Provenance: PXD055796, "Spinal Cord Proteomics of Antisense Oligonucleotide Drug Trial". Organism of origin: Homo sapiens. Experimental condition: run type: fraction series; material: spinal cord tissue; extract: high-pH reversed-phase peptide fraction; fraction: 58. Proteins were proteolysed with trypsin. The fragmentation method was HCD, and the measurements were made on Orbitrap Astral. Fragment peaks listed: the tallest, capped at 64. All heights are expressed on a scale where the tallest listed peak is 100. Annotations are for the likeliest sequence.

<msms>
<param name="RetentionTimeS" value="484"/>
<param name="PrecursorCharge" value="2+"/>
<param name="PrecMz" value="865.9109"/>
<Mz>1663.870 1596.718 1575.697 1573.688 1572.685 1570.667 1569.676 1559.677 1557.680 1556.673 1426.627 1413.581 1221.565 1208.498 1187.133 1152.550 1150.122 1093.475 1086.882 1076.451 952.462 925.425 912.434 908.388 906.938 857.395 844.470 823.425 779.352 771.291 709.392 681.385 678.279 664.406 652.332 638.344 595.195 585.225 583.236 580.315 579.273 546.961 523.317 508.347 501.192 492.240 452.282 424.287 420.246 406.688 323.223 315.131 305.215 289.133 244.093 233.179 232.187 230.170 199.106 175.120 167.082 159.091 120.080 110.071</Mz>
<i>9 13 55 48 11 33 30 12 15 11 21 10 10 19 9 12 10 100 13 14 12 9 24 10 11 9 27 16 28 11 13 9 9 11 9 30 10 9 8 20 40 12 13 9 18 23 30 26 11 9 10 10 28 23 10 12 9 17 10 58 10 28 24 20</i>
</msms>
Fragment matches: 175.120 y1 | 492.240 y3 | 579.273 y4 | 779.352 y6 | 908.388 y7 | 1093.475 y9 | 1208.498 y10 | 452.282 b1 | 523.317 b2 | 638.344 b3 | 709.392 b4 | 823.425 b5 | 952.462 b6 | 1152.550 b8 | 1556.673 b11 | 289.133 y2-NH3 | 1076.451 y9-NH3 | 1221.565 b9-H2O | 424.287 a1 | 681.385 a4 | 857.395 precursor-NH3^2 | 244.093 internal-NE | 315.131 internal-ANE | 120.080 Imm-F | 159.091 Imm-W | 305.215 whole tag | 1557.680 b11 M+1
Leading candidate: [TMTpro]-FADANEAESWMR (near certain, 99%)
PTMs: a TMTpro tag on the N-terminus | Chemical formula: C69[13C]7H112N18[15N]2O24S | Theoretical neutral mass: 1729.8055 Da | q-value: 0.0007 | Species: Homo sapiens | Peptide ends: one end was not made by the enzyme | Stretches of unproven order: A7-E8, W10-M11